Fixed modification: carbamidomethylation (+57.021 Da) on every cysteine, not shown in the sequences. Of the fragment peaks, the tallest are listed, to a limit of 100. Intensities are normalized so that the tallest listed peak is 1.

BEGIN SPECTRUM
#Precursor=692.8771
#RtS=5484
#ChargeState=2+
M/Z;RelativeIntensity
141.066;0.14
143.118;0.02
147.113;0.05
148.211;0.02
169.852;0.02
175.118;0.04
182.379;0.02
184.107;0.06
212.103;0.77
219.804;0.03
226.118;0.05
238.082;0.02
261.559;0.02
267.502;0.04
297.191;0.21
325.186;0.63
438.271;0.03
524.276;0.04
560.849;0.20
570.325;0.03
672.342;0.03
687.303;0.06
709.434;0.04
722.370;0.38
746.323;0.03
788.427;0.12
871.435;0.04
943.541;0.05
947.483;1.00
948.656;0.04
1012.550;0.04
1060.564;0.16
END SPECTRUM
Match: [Carbamyl]-PALIPQPTFTEK (firm)
Chemical formula: C64H101N15O19
Monoisotopic mass: 1383.7398 Da
Backbone bonds with an ion: 7 of 11
Organism: Homo sapiens
Precursor neutral mass: 1383.740 Da
Peak identities: 147.11 y1, 524.28 y4, 722.37 y6, 947.48 y8, 1060.56 y9, 141.07 b1, 212.10 b2, 325.19 b3, 438.27 b4, 184.11 a2, 297.19 a3, 226.12 internal-PQ

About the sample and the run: Source species: Homo sapiens. Conditions of this sample: strain: NB4; material: cells; medium: RPMI-1640; method: label-free nanoLC-MS/MS, Q Exactive, Top10 HCD. The protease here was trypsin. The peptide ions were fragmented by HCD.